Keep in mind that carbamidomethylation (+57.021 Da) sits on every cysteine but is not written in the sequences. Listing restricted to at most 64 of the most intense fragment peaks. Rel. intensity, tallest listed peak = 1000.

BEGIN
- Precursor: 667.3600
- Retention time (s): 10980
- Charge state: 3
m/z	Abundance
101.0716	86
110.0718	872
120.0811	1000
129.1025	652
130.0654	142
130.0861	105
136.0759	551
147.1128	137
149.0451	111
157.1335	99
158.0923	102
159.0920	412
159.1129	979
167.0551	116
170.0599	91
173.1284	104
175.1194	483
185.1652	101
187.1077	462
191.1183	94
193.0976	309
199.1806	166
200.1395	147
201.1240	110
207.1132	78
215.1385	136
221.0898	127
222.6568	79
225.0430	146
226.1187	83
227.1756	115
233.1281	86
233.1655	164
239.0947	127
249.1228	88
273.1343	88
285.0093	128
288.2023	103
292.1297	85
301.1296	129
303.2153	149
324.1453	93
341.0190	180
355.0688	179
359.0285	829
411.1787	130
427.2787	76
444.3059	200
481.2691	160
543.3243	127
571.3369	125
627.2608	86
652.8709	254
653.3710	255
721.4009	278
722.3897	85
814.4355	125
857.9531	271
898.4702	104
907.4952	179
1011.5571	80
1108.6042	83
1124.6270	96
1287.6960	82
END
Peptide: SVVSWHYLINEIDRIR (prob. 99%)
Matched intensity: 51% | Protein: Dystonin (DST, Q03001) | Location: 975-990 | Taxon: Homo sapiens | Observed mass: 1999.058 Da | Order not fixed by the main ion series: S1-V2, L8-D13
Assignments: 175.1194 y1 +R, 288.2023 y2 +I, 444.3059 y3 +R, 222.6568 y3^2, 571.3369 y9^2, 652.8709 y10^2 +Y, 721.4009 y11^2 +H, 814.4355 y12^2 +W, 857.9531 y13^2 +S, 907.4952 y14^2 +V, 187.1077 b2 +SV, 158.0923 y1-NH3, 427.2787 y3-NH3, 898.4702 y7-NH3, 1011.5571 y8-NH3, 1124.6270 y9-NH3, 1287.6960 y10-NH3, 159.1129 a2, 199.1806 int LI-CO, 227.1756 int LI, 273.1343 int HY-CO, 301.1296 int HY, 324.1453 int WH, 411.1787 int SWH, 110.0718 H immonium, 136.0759 Y immonium, 159.0920 W immonium, 653.3710 y10^2+i

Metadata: The origin of the sample is Homo sapiens. Experimental condition: material: fibroblast cells; treatment: interleukin 1-beta; extract: nuclear protein fraction; method: data-dependent LC-MS/MS, Q Exactive, label-free. Proteins were proteolysed with trypsin. The data were collected using HCD fragmentation.